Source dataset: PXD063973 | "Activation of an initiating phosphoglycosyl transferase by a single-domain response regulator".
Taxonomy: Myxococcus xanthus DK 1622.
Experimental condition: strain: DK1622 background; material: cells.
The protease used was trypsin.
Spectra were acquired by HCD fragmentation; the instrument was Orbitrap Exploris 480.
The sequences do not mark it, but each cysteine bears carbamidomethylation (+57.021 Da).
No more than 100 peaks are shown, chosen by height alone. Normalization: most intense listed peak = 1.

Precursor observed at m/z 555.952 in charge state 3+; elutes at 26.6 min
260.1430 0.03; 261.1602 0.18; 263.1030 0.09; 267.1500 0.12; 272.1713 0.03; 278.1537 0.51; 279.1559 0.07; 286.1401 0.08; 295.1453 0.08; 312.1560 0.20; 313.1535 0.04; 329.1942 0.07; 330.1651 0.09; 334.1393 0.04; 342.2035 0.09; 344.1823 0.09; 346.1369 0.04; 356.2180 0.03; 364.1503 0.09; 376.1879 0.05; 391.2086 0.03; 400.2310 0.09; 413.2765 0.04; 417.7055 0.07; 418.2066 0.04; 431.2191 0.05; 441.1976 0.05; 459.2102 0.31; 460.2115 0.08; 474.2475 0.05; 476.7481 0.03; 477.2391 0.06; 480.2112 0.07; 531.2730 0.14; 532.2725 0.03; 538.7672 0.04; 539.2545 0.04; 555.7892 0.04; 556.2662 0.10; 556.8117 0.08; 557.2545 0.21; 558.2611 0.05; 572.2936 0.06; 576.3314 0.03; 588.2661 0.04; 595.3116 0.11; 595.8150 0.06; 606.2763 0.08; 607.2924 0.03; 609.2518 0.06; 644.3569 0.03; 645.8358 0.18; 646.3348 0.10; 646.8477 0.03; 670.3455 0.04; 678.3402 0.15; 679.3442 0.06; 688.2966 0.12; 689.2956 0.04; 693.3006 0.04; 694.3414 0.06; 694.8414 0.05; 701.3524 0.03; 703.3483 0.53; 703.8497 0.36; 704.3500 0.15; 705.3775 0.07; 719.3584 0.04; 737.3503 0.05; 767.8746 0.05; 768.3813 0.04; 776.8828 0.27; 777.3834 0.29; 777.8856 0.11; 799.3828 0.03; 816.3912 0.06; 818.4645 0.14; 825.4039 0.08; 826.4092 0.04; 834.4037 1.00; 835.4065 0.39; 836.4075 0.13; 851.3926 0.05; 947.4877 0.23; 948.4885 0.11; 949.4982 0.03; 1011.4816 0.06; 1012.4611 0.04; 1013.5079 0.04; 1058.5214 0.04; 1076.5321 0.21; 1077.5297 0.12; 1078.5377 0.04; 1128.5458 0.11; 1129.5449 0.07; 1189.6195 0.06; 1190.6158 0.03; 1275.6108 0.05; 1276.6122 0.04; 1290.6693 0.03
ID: LFDTLEIPKESDMK
P(correct): 99%
Mods: none; Chemical formula: C74H120N16O25S; Calculated mass: 1664.8331 Da; Share of listed intensity explained: 74%; Bond coverage: 11 of 13; Protein match: Uncharacterized protein (MXAN_5288, Q1D1N3); Neutral mass: 1664.834 Da
Fragment annotation:
260.14  y_2-H2O
261.16  b_2
263.10  int(FD)
278.15  y_2
279.16  y_2 isotope
312.16  int(DTL-H2O)
330.17  int(DTL)
344.18  int(TLE)
356.22  int(LEI)
364.15  int(FDT)
376.19  b_3
417.71  y_7++
418.21  y_7++ isotope
459.21  int(DTLE)
460.21  int(DTLE) isotope
474.25  y_8++
477.24  b_4
480.21  y_4
538.77  y_9++
557.25  int(PKESD)
558.26  int(PKESD) isotope
595.31  y_10++
595.82  y_10++ isotope
609.25  y_5
645.84  y_11++
646.33  y_11++ isotope
688.30  int(PKESDM)
689.30  int(PKESDM) isotope
694.34  y_12-H2O++
694.84  y_12-H2O++ isotope
701.35  b_6-H2O
703.35  y_12++
703.85  y_12++ isotope
704.35  y_12++ 2nd isotope
719.36  b_6
737.35  y_6
767.87  y_13-H2O++
768.38  y_13-H2O++ isotope
776.88  y_13++
777.38  y_13++ isotope
777.89  y_13++ 2nd isotope
816.39  y_7-H2O
834.40  y_7
835.41  y_7 isotope
836.41  y_7 2nd isotope
947.49  y_8
948.49  y_8 isotope
949.50  y_8 2nd isotope
1058.52  y_9-H2O
1076.53  y_9
1077.53  y_9 isotope
1078.54  y_9 2nd isotope
1189.62  y_10
1190.62  y_10 isotope
1290.67  y_11
Probably mixed in: VGEFFMAPGR (2+, m/z 555.77): b_3 286.14, y_3 329.19, y_4 400.23, y_5 531.27, y_6 678.34, y_7 825.40